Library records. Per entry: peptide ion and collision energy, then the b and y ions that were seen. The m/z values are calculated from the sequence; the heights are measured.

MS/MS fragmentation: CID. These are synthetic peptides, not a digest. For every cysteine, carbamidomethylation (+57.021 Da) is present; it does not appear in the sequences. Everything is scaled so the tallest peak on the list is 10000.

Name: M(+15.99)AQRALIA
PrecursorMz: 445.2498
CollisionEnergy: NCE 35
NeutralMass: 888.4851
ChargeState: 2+
mzs: [203.139, 219.080, 252.123, 272.184, 287.642, 316.223, 344.184, 347.138, 387.260, 400.726, 503.239, 543.361, 574.277, 671.420, 687.361, 742.457, 800.445]
intensities: [1017, 48, 4, 2, 142, 51, 2585, 79, 592, 10000, 72, 91, 262, 98, 4082, 10, 88]
annotation: ["y2+", "b2+", "b4++", "y5++", "b5++", "y3+", "b6++", "b3+", "y4+", "b7++", "b4+", "y5+", "b5+", "y6+", "b6+", "y7+", "b7+"]

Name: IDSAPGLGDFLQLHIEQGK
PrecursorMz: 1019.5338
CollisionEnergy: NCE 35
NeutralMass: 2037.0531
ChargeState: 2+
mzs: [316.150, 332.193, 387.187, 461.235, 484.240, 533.306, 541.262, 574.320, 606.840, 654.346, 664.354, 692.865, 711.367, 711.378, 749.407, 777.917, 789.420, 824.462, 826.394, 826.444, 853.941, 861.962, 905.478, 917.970, 946.481, 952.521, 962.992, 973.463, 1065.605, 1086.547, 1212.674, 1214.605, 1327.689, 1327.700, 1384.722, 1464.748, 1497.806, 1554.828, 1577.832, 1651.880, 1706.875, 1722.917, 1809.949, 1834.933, 1891.955, 1924.976]
intensities: [30, 120, 37, 397, 26, 14, 102, 497, 40, 191, 29, 51, 1191, 1191, 142, 114, 32, 903, 10000, 10000, 126, 870, 3052, 136, 169, 725, 342, 203, 548, 195, 1676, 313, 723, 723, 2081, 553, 222, 272, 607, 1078, 381, 21, 10, 162, 20, 2]
annotation: ["b3+", "y3+", "b4+", "y4+", "b5+", "y9++", "b6+", "y5+", "y10++", "b7+", "y11++", "y12++", "b8+", "y6+", "y13++", "y14++", "b15++", "y7+", "b9+", "y15++", "b16++", "y16++", "y17++", "b17++", "b18++", "y8+", "y18++", "b10+", "y9+", "b11+", "y10+", "b12+", "b13+", "y11+", "y12+", "b14+", "y13+", "y14+", "b15+", "y15+", "b16+", "y16+", "y17+", "b17+", "b18+", "y18+"]

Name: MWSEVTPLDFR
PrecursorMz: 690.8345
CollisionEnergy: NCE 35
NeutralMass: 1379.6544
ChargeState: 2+
mzs: [318.127, 322.187, 324.179, 405.159, 424.237, 437.214, 532.275, 534.202, 550.298, 625.314, 633.270, 647.351, 734.318, 748.399, 831.371, 847.467, 944.455, 976.510, 1059.482, 1063.542, 1206.550, 1249.621]
intensities: [2262, 2308, 16, 792, 71, 405, 376, 1013, 356, 1168, 3809, 8545, 2893, 10000, 137, 3882, 420, 1376, 2168, 8550, 372, 295]
annotation: ["b2+", "y2+", "y5++", "b3+", "y7++", "y3+", "y9++", "b4+", "y4+", "y10++", "b5+", "y5+", "b6+", "y6+", "b7+", "y7+", "b8+", "y8+", "b9+", "y9+", "b10+", "y10+"]

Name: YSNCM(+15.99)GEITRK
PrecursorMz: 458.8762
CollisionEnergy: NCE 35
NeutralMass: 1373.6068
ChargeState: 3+
mzs: [147.113, 152.111, 202.634, 251.103, 259.176, 303.214, 323.698, 352.208, 365.146, 404.262, 425.726, 505.742, 517.346, 525.176, 562.763, 606.279, 614.758, 646.388, 672.212, 703.410, 729.233, 850.445, 858.276, 971.360, 1010.476]
intensities: [94, 10, 80, 898, 550, 98, 66, 320, 135, 811, 682, 1464, 917, 151, 5952, 10000, 232, 84, 107, 160, 90, 26, 217, 7, 3]
annotation: ["y1+", "y2++", "y3++", "b2+", "y4++", "y2+", "y5++", "y6++", "b3+", "y3+", "y7++", "y8++", "y4+", "b4+", "y9++", "y10++", "b10++", "y5+", "b5+", "y6+", "b6+", "y7+", "b7+", "b8+", "y8+"]

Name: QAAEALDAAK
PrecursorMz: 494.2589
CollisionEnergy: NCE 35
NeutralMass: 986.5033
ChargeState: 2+
mzs: [147.113, 200.103, 218.150, 259.153, 271.140, 289.187, 294.671, 359.193, 394.711, 400.183, 404.214, 430.230, 471.220, 517.298, 584.304, 588.335, 699.331, 717.378, 770.368, 788.415, 841.405, 859.452]
intensities: [265, 608, 474, 27, 260, 1276, 6, 269, 1813, 245, 4912, 72, 142, 5801, 135, 10000, 471, 2097, 121, 2181, 147, 187]
annotation: ["y1+", "b2+", "y2+", "y5++", "b3+", "y3+", "y6++", "y7++", "y8++", "b4+", "y4+", "y9++", "b5+", "y5+", "b6+", "y6+", "b7+", "y7+", "b8+", "y8+", "b9+", "y9+"]

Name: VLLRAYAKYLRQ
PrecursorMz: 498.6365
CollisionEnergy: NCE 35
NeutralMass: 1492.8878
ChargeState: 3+
mzs: [147.076, 152.092, 213.160, 277.195, 290.166, 303.178, 326.244, 354.214, 358.726, 389.732, 394.245, 416.262, 458.292, 471.264, 482.345, 539.824, 553.382, 579.325, 584.833, 596.366, 641.375, 674.417, 697.917, 707.420, 716.445, 778.457, 787.482, 915.577, 941.520, 1012.557]
intensities: [72, 17, 637, 59, 1067, 841, 45, 1293, 126, 346, 386, 3828, 481, 2576, 1342, 2391, 305, 10000, 685, 288, 6401, 1218, 4949, 1122, 1481, 478, 4990, 1243, 41, 37]
annotation: ["y1+", "y2++", "b2+", "b5++", "y4++", "y2+", "b3+", "y5++", "b6++", "y6++", "b7++", "y3+", "b8++", "y7++", "b4+", "b9++", "b5+", "y4+", "y9++", "b10++", "y10++", "b11++", "y11++", "y5+", "b6+", "y6+", "b7+", "b8+", "y7+", "y8+"]

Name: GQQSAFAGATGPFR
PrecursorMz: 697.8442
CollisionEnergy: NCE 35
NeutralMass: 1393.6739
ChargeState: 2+
mzs: [314.146, 322.187, 353.188, 401.178, 419.240, 462.240, 472.215, 476.262, 497.759, 541.275, 577.309, 605.304, 619.283, 648.346, 669.333, 690.321, 705.368, 747.342, 776.405, 818.379, 919.427, 923.473, 976.448, 994.510, 1073.501, 1081.542, 1209.601, 1220.569]
intensities: [615, 96, 27, 612, 2827, 56, 2101, 7515, 49, 79, 5732, 4102, 2385, 2556, 359, 3022, 9653, 966, 7578, 2712, 3760, 10000, 1289, 2339, 37, 3325, 1101, 504]
annotation: ["b3+", "y2+", "y7++", "b4+", "y3+", "y9++", "b5+", "y4+", "y10++", "y11++", "y5+", "y12++", "b6+", "y6+", "y13++", "b7+", "y7+", "b8+", "y8+", "b9+", "b10+", "y9+", "b11+", "y10+", "b12+", "y11+", "y12+", "b13+"]

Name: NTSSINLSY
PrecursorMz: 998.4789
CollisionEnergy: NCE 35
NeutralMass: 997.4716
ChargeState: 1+
mzs: [303.130, 382.197, 390.162, 496.240, 503.246, 609.324, 617.289, 696.356, 730.373, 783.388, 817.405, 884.436]
intensities: [88, 247, 138, 1042, 906, 802, 1592, 3962, 10000, 3132, 7476, 523]
annotation: ["b3+", "y3+", "b4+", "y4+", "b5+", "y5+", "b6+", "y6+", "b7+", "y7+", "b8+", "y8+"]

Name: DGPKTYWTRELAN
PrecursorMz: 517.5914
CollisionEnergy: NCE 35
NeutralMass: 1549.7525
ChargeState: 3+
mzs: [159.095, 173.056, 199.605, 204.098, 250.129, 270.108, 424.701, 445.230, 446.225, 475.224, 499.251, 553.275, 577.285, 602.326, 617.796, 641.333, 662.314, 674.338, 689.859, 703.373, 718.370, 848.394, 889.453, 949.441, 1052.516, 1105.542, 1234.585]
intensities: [128, 37, 49, 1420, 27, 31, 914, 616, 370, 654, 1735, 737, 91, 811, 975, 92, 1107, 10000, 215, 1414, 132, 306, 98, 16, 1, 3, 1]
annotation: ["imm W", "b2+", "b4++", "y2+", "b5++", "b3+", "b7++", "y7++", "y4+", "b8++", "b5+", "b9++", "y9++", "y5+", "b10++", "y10++", "b6+", "b11++", "y11++", "y6+", "y12++", "b7+", "y7+", "b8+", "y8+", "b9+", "b10+"]

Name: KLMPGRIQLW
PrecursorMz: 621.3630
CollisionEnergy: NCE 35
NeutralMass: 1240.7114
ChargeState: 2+
mzs: [205.097, 242.186, 264.154, 318.181, 342.205, 358.216, 373.227, 398.747, 435.253, 446.240, 462.776, 470.280, 500.773, 519.318, 527.301, 557.315, 559.324, 683.402, 715.425, 772.446, 796.486, 869.499, 924.545, 1000.540, 1037.629, 1113.624]
intensities: [237, 472, 5, 389, 38, 9, 1469, 125, 914, 38, 447, 54, 930, 3267, 49, 110, 58, 394, 89, 336, 681, 10000, 601, 3987, 342, 2330]
annotation: ["y1+", "b2+", "b5++", "y2+", "b6++", "y5++", "b3+", "b7++", "y7++", "y3+", "b8++", "b4+", "y8++", "b9++", "b5+", "y9++", "y4+", "b6+", "y5+", "y6+", "b7+", "y7+", "b8+", "y8+", "b9+", "y9+"]

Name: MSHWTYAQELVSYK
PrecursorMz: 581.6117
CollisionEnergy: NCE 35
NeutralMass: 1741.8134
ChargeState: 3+
mzs: [199.108, 219.080, 305.184, 310.176, 322.136, 356.139, 369.705, 397.208, 403.668, 433.735, 439.187, 469.253, 496.277, 503.216, 542.218, 550.785, 567.737, 601.309, 609.361, 624.279, 643.266, 673.814, 694.348, 717.330, 738.403, 762.878, 806.394, 866.462, 877.366, 937.499, 1005.425, 1100.562, 1134.467, 1247.551]
intensities: [80, 144, 177, 643, 177, 314, 326, 5747, 739, 2759, 2225, 2773, 7090, 6187, 1522, 1096, 5513, 869, 6392, 5215, 1583, 3533, 893, 1389, 10000, 1140, 5640, 4019, 2722, 1240, 527, 64, 357, 146]
annotation: ["y3++", "b2+", "y5++", "y2+", "b5++", "b3+", "y6++", "y3+", "b6++", "y7++", "b7++", "y8++", "y4+", "b8++", "b4+", "y9++", "b9++", "y10++", "y5+", "b10++", "b5+", "b11++", "y11++", "b12++", "y6+", "y12++", "y13++", "y7+", "b7+", "y8+", "b8+", "y9+", "b9+", "b10+"]

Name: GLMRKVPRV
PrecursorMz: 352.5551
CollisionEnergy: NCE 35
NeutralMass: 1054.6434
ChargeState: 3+
mzs: [118.086, 171.113, 186.124, 229.631, 235.658, 274.187, 293.678, 299.705, 343.213, 371.240, 377.756, 391.739, 443.276, 458.254, 470.309, 499.818, 586.349, 598.404, 685.418, 782.471]
intensities: [251, 700, 423, 59, 593, 5986, 237, 98, 9092, 7837, 954, 35, 10000, 154, 1254, 230, 1589, 80, 131, 3]
annotation: ["y1+", "b2+", "y3++", "b4++", "y4++", "y2+", "b5++", "y5++", "b6++", "y3+", "y6++", "b7++", "y7++", "b4+", "y4+", "y8++", "b5+", "y5+", "b6+", "b7+"]

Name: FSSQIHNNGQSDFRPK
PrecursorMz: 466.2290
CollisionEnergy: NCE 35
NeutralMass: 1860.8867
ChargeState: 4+
mzs: [134.094, 147.113, 183.117, 235.108, 244.166, 250.470, 274.171, 293.156, 312.163, 322.140, 331.685, 350.177, 350.674, 375.201, 388.191, 433.878, 439.230, 450.198, 471.573, 493.228, 514.259, 524.762, 540.250, 547.335, 563.282, 572.601, 581.784, 600.773, 650.313, 658.287, 662.362, 700.341, 706.855, 731.821, 749.394, 770.884, 809.871, 814.384, 814.400, 877.453, 928.427, 934.474, 985.449, 1113.507, 1162.560, 1315.566]
intensities: [21, 37, 32, 970, 142, 7, 3032, 10, 18, 21, 76, 17, 126, 339, 115, 414, 161, 201, 221, 66, 225, 175, 181, 768, 145, 10000, 667, 54, 827, 1180, 244, 38, 585, 60, 528, 96, 5, 10, 10, 20, 12, 5, 4, 2, 9, 1]
annotation: ["y3+++", "y1+", "y4+++", "b2+", "y2+", "y6+++", "y4++", "y7+++", "y8+++", "b3+", "y5++", "y9+++", "b6++", "y6++", "y10+++", "y11+++", "y7++", "b4+", "y12+++", "b9++", "y13+++", "y9++", "b14+++", "y4+", "b5+", "b15+++", "y10++", "b11++", "y11++", "b12++", "y5+", "b6+", "y12++", "b13++", "y6+", "y13++", "b14++", "b7+", "y14++", "y7+", "b8+", "y8+", "b9+", "b10+", "y10+", "b12+"]

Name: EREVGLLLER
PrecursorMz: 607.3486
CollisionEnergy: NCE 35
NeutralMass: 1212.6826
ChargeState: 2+
mzs: [175.119, 286.145, 286.151, 304.162, 399.229, 400.255, 415.194, 417.246, 514.262, 530.330, 542.827, 571.283, 643.414, 684.367, 700.435, 797.452, 799.504, 910.536, 928.546, 1039.578]
intensities: [378, 437, 437, 254, 54, 211, 272, 462, 179, 772, 10000, 89, 300, 327, 1337, 898, 1108, 1257, 1725, 2131]
annotation: ["y1+", "b5++", "b2+", "y2+", "b7++", "y7++", "b3+", "y3+", "b4+", "y4+", "y9++", "b5+", "y5+", "b6+", "y6+", "b7+", "y7+", "b8+", "y8+", "b9+"]